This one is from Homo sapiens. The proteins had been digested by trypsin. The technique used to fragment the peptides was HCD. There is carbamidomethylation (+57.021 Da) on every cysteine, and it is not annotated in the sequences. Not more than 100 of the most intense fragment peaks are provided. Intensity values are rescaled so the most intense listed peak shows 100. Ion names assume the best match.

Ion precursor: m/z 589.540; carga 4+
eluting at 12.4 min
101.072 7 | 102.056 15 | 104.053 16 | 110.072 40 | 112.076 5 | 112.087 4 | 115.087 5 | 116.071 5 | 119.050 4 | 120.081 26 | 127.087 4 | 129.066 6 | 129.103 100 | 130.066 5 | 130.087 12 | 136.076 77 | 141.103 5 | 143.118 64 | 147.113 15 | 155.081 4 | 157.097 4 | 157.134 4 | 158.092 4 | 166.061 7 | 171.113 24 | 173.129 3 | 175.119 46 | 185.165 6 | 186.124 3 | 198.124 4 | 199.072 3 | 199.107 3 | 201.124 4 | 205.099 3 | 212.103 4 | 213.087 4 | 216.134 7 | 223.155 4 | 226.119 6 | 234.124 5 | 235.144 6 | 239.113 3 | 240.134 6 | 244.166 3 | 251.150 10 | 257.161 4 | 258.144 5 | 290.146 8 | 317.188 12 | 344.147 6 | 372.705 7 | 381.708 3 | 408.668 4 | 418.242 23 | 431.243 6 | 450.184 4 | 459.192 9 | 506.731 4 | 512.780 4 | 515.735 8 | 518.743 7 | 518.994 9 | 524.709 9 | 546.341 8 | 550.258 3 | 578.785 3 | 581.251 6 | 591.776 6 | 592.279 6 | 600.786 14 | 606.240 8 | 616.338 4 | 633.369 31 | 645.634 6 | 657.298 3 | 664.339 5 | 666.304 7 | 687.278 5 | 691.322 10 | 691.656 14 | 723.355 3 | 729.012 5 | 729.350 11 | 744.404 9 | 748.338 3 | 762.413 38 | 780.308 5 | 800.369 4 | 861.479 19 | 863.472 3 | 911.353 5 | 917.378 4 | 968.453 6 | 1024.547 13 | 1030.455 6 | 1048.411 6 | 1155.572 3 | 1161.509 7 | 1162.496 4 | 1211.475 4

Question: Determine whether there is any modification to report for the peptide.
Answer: Negative.

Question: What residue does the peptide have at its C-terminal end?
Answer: Arginine, i.e. R.

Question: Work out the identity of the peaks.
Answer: Imm-Y at 136.076, a2 at 143.118, y1 at 175.119, Imm-H at 110.072, y6 at 762.413, y5 at 633.369, b2 at 171.113, y3 at 418.242, y7 at 861.479, Imm-M at 104.053, Imm-E at 102.056, y16³⁺ iso1 at 691.656, b10²⁺ at 600.786, y8 at 1024.547, y5²⁺ at 317.188, y17³⁺ iso1 at 729.350, int(IH) at 251.150, y16³⁺ at 691.322, y6-H2O at 744.404, y16⁴⁺ iso1 at 518.994, y2 at 290.146, y4 at 546.341, y6-H2O²⁺ at 372.705, int(SK) at 216.134, y16⁴⁺ at 518.743, b11²⁺ at 666.304, b10-NH3²⁺ at 592.279, y15³⁺ at 645.634, y7²⁺ at 431.243, b10-H2O²⁺ at 591.776, y17³⁺ at 729.012, y1-NH3 at 158.092, y8²⁺ at 512.780, int(IH-CO) at 223.155, int(SK-H2O) at 198.124, y5-NH3 at 616.338, Imm-R-NH3 at 112.087, b11-H2O²⁺ at 657.298, b9²⁺ at 550.258, y6²⁺ at 381.708, y9 at 1155.572

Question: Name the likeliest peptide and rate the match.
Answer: AVIHYRDDETMYVESKKDR
Reliability: almost certain, 99%